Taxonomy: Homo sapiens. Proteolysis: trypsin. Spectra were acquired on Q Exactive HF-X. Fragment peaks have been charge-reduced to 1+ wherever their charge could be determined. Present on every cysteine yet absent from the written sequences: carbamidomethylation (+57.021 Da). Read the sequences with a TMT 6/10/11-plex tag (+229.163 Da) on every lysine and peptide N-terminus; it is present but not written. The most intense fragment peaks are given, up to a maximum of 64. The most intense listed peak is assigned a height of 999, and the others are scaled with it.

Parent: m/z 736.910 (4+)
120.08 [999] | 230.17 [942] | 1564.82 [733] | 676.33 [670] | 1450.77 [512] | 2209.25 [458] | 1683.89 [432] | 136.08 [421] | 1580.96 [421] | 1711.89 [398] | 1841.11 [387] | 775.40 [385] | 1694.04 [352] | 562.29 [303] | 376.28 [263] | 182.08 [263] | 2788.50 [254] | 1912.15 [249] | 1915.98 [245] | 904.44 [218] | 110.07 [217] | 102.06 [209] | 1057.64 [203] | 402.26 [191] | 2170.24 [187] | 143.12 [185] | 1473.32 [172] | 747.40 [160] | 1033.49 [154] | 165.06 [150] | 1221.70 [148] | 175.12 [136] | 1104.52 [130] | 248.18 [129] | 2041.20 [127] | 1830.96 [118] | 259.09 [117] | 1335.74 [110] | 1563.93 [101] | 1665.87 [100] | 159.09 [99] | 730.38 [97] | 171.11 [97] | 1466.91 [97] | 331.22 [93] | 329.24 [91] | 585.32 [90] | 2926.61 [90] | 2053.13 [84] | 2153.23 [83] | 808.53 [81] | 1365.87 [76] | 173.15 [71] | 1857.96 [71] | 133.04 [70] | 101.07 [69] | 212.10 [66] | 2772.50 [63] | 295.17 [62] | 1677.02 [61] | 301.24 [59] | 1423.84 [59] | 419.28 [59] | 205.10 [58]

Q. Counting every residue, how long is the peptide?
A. It contains 19 residues.

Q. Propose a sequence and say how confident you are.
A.
#1 TACNVEEAFINTAKEIYRK, 0.99

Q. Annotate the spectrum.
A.
376.28: y1
808.53: y4
1365.87: y7
1466.91: y8
1580.96: y9
1694.04: y10
1841.11: y11
1912.15: y12
2041.20: y13
2170.24: y14
331.22: b1
402.26: b2
562.29: b3
676.33: b4
775.40: b5
904.44: b6
1033.49: b7
1104.52: b8
1563.93: y9-NH3
1677.02: y10-NH3
2153.23: y14-NH3
747.40: a5
259.09: internal-EE
102.06: imm. E
120.08: imm. F
133.04: imm. C(cam)
136.08: imm. Y
230.17: tag ion

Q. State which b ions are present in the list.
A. b1, b2, b3, b4, b5, b6, b7 and b8.

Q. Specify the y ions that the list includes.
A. y1, y4, y7, y8, y9, y10, y11, y12, y13 and y14.

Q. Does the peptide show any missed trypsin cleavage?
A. 2 missed: after K14 and R18.